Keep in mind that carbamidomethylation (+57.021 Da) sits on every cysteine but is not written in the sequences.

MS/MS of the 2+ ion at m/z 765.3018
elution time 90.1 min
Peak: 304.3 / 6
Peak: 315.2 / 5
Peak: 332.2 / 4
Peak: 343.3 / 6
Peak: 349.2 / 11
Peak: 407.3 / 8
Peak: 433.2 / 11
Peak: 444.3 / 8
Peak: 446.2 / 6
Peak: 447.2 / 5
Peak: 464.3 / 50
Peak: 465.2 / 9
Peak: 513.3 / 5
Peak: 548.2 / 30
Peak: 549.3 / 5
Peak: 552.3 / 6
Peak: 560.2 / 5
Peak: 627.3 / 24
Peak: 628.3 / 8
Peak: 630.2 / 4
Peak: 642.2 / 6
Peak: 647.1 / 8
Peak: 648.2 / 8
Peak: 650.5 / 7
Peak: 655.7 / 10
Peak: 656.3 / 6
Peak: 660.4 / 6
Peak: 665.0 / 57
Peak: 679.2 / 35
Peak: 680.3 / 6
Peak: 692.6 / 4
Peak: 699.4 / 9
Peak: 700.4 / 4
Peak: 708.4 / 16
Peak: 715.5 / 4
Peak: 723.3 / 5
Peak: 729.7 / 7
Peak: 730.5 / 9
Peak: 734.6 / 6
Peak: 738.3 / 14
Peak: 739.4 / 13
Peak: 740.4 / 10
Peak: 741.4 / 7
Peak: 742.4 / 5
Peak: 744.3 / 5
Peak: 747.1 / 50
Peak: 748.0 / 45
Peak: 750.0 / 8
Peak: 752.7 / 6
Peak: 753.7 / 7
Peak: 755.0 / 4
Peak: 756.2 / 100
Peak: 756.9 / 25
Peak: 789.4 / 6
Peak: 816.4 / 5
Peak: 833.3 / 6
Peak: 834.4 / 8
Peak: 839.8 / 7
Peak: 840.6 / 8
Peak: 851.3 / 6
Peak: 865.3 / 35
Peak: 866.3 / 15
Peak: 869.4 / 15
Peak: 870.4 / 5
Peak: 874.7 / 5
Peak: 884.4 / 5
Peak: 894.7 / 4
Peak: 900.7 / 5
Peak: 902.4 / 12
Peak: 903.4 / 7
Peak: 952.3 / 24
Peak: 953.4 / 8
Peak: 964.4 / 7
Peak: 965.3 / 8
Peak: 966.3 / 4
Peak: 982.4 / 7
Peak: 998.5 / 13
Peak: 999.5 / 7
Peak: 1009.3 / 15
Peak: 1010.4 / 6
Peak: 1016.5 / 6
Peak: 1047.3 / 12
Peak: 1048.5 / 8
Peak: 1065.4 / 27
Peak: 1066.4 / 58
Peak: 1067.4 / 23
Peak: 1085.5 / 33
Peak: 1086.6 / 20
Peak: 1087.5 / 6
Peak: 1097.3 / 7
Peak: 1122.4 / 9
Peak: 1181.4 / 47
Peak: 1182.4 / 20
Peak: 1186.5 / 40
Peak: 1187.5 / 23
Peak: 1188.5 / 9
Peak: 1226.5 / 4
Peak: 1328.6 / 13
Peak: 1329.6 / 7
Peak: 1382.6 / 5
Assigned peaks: y2 304.3, y3 433.2, y4 548.2, y5 679.2, y6 865.3, y7 952.3, y8 1009.3, y9 1066.4, y10 1181.4, y11 1328.6, y11^2 665.0, y12^2 708.4, b3 349.2, b4 464.3, b8 851.3, b9 982.4, b10 1097.3, b11 1226.5, y11-H2O^2 655.7, y12-H2O^2 699.4, b3-NH3 332.2, b4-H2O 446.2, b6-H2O 560.2, b8-H2O 833.3, b9-H2O 964.4, b9-NH3 965.3, precursor-H2O^2 756.2, b4 M+1 465.2, y4 M+1 549.3, y5 M+1 680.3, y6 M+1 866.3, y7 M+1 953.4, b9-NH3 M+1 966.3, y8 M+1 1010.4, y9 M+1 1067.4, y10 M+1 1182.4, y11 M+1 1329.6
ID: NSFDGGSWMDEER
Reliability: secure
Elemental formula: C63H88N18O25S
Precursor mass error: +0.1 ppm
Explained intensity: 51%
Observed mass: 1528.589 Da

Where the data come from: Taxon: Magallana gigas. Sample details: material: gill mitochondria; extract: phosphoprotein-enriched mitochondrial proteins. Proteolytic enzyme: trypsin. Fragmented using CID. The fragment scans are low resolution (about ±0.5 m/z).